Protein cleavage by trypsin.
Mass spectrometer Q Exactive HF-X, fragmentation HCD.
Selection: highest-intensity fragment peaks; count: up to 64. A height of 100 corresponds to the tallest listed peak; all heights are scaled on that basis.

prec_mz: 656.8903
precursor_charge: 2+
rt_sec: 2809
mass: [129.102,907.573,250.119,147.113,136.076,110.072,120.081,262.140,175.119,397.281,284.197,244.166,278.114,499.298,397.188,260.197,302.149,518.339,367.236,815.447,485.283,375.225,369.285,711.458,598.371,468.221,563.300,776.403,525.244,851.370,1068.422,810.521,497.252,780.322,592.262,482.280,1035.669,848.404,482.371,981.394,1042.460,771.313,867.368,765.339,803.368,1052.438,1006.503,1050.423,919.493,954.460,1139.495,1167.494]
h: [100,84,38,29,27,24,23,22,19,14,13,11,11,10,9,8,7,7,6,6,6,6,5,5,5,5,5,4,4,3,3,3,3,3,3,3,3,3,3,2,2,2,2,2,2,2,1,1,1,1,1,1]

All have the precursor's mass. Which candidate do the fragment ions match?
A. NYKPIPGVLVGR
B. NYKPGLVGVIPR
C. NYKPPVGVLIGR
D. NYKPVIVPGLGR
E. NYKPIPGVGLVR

(D)
Matched b and y fragment ions: 6 for A, 6 for B, 6 for C, 9 for D and 6 for E.

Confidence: firm, 99%
Fragment assignments:
| m/z | ion |
|---|---|
| 136.08 | imm. Y |
| 175.12 | y1 |
| 250.12 | a2 |
| 278.11 | b2 |
| 367.24 | IVPG internal |
| 499.30 | y5 |
| 518.34 | y10^2 |
| 598.37 | y6 |
| 711.46 | y7 |
| 810.52 | y8 |
| 907.57 | y9 |
| 1035.67 | y10 |